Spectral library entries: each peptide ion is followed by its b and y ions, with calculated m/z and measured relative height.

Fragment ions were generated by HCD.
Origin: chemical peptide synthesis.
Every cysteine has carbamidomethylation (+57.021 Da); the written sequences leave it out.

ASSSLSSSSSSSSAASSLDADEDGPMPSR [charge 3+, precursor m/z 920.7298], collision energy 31
159.08 18 b2
175.12 29 y1
246.11 2 b3
294.15 1 y5²⁺
333.14 4 b4
446.22 100 b5
533.26 3 b6
587.30 18 y5
644.32 36 y6
695.30 1 y13²⁺
759.35 14 y7
774.34 16 y15²⁺
794.35 1 b9
853.37 1 y17²⁺
888.39 14 y8
968.42 1 b11
1003.41 8 y9
1074.45 20 y10
1189.48 28 y11
1213.52 1 b14
1214.52 1 y25²⁺
1302.56 6 y12
1371.59 1 b16
1389.60 7 y13
1458.62 3 b17
1476.63 5 y14
1547.66 1 y15
1618.70 1 y16
1757.77 1 b20

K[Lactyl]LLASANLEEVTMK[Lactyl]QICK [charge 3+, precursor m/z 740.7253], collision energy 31
147.11 100 y1
307.14 10 y2
314.21 99 b2
385.72 2 b7²⁺
427.29 27 b3
442.27 35 b8²⁺
498.33 14 b4
506.79 12 b9²⁺
540.28 13 y8²⁺
548.29 8 y4
571.31 2 b10²⁺
585.36 13 b5
656.40 43 b6
671.37 2 b12²⁺
770.44 29 b7
861.92 11 y14²⁺
879.44 9 y6
883.52 40 b8
1012.57 14 b9
1141.61 20 b10
1240.68 9 b11

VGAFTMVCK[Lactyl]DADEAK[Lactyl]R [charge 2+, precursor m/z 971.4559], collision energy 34
157.10 64 b2
175.12 77 y1
228.13 88 b3
375.20 11 b4
375.24 20 y2
446.27 38 y3
476.25 16 b5
575.31 87 y4
607.29 25 b6
626.79 6 b11²⁺
690.34 35 y5
706.36 7 b7
761.38 99 y6
876.41 100 y7
1076.52 74 y8

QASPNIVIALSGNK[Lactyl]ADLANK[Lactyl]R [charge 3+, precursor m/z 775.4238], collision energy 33
175.12 100 y1
200.10 26 b2
489.28 21 y3
560.32 29 y4
611.31 15 b6
673.40 19 y5
710.38 19 b7
788.43 30 y6
859.46 27 y7
894.50 53 b9
1230.64 26 y10
1317.68 21 y11

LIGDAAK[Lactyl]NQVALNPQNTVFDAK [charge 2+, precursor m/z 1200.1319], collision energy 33
147.11 5 y1
218.15 13 y2
227.18 6 b2
333.18 11 y3
399.22 9 b4
480.25 31 y4
541.30 5 b6
579.31 13 y5
680.36 16 y6
741.41 5 b7
794.40 23 y7
855.46 6 b8
983.52 13 b9
1019.52 100 y9
1133.56 39 y10
1246.64 24 y11
1317.68 38 y12
1416.75 23 y13
1658.85 11 y15

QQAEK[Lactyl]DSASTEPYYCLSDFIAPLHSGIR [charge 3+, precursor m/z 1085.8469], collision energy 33
175.12 30 y1
257.12 27 b2
288.20 15 y2
328.16 13 b3
390.23 22 y7²⁺
432.26 18 y4
569.32 22 y5
779.45 100 y7
850.49 95 y8
963.57 24 y9
1110.64 39 y10
1225.67 27 y11
1247.54 11 b11
1300.11 9 y23²⁺
1312.70 47 y12
1425.78 16 y13

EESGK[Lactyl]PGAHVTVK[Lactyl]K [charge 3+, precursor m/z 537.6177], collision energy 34
147.11 7 y1
259.09 5 b2
346.12 1 b3
347.23 14 y2
392.24 7 y6²⁺
427.76 3 y7²⁺
446.30 3 y3
456.27 9 y8²⁺
504.80 100 y9²⁺
547.34 15 y4
604.85 5 y10²⁺
633.36 2 y11²⁺
646.41 11 y5
676.88 6 y12²⁺
783.47 6 y6
854.51 2 y7
911.53 6 y8
1008.58 29 y9

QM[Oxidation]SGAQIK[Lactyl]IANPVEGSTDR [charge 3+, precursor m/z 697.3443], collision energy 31
175.12 30 y1
276.10 4 b2
290.15 3 y2
363.13 1 b3
391.19 5 y3
420.15 1 b4
430.71 26 y8²⁺
466.73 31 b8²⁺
478.23 1 y4
487.73 1 y9²⁺
491.19 10 b5
523.27 6 b9²⁺
535.25 33 y5
619.25 19 b6
664.29 45 y6
732.33 31 b7
736.39 1 y13²⁺
763.36 17 y7
850.42 4 b16²⁺
860.41 100 y8
932.45 22 b8
974.45 42 y9
981.48 2 y18²⁺
1045.49 38 y10
1116.57 3 b10
1158.57 30 y11
1230.61 1 b11
1358.69 3 y12

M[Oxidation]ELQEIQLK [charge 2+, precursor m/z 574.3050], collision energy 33
147.11 47 y1
260.20 50 y2
277.09 83 b2
388.26 42 y3
390.17 77 b3
436.27 5 y7²⁺
501.34 46 y4
518.23 9 b4
630.38 70 y5
647.27 14 b5
758.44 100 y6
760.35 5 b6
871.52 98 y7
1000.57 24 y8

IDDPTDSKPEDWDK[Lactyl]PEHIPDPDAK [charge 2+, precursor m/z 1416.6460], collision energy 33
218.15 24 y2
333.18 6 y3
344.15 6 b3
430.23 100 y4
545.26 4 y5
642.31 75 y6
657.27 10 b6
744.30 13 b7
755.39 10 y7
872.40 3 b8
892.45 4 y8
980.95 4 y16²⁺
1021.49 3 y9
1039.45 6 b17²⁺
1088.51 8 y18²⁺
1118.55 14 y10
1202.03 8 b20²⁺
1213.52 6 b11
1245.08 13 y21²⁺
1318.66 10 y11
1619.77 7 y13
1714.74 5 b14
1960.89 13 y16